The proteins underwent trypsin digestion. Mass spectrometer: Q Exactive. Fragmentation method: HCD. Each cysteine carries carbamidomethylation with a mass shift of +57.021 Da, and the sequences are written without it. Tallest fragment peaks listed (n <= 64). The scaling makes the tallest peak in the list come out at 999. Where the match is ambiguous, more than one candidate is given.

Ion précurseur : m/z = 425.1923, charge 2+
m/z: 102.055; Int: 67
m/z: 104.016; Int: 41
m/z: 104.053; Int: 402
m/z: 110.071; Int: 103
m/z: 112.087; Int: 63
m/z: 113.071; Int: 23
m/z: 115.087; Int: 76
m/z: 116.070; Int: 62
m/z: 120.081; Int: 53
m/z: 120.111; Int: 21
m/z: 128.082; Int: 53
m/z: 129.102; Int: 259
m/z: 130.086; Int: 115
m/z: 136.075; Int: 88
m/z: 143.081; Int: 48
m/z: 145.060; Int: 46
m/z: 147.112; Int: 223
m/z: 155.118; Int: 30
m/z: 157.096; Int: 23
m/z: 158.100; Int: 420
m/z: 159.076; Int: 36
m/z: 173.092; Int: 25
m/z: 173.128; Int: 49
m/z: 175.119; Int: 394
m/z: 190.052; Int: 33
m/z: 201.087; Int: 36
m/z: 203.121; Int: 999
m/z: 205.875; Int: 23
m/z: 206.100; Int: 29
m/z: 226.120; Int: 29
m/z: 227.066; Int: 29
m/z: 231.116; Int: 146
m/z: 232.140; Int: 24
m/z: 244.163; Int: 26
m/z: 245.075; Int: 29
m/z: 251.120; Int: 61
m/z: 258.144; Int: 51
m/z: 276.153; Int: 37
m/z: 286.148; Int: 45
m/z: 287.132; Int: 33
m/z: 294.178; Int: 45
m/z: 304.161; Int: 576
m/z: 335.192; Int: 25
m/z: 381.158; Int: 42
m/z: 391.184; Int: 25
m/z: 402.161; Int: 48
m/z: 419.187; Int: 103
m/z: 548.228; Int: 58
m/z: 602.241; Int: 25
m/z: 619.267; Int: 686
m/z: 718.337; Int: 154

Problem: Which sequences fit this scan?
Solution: MVAEDER
Posterior probability: 99%

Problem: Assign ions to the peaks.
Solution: {"y1": 175.119, "y2": 304.161, "y3": 419.187, "y4": 548.228, "y5": 619.267, "y6": 718.337, "b2": 231.116, "y2-H2O": 286.148, "y2-NH3": 287.132, "y3-NH3": 402.161, "y5-NH3": 602.241, "a2": 203.121, "internal AE-CO": 173.092, "internal AE": 201.087, "internal ED-H2O": 227.066, "internal ED": 245.075, "immonium E": 102.055, "immonium M": 104.053, "immonium R-NH3": 112.087}

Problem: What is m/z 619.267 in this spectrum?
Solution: That peak, m/z 619.267, is y5: the last 5 residues (AEDER), charge 1+.

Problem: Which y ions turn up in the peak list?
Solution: y1, y2, y3, y4, y5 and y6.

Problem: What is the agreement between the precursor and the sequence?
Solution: From the calculated m/z, 425.1922, an error of +0.3 ppm follows.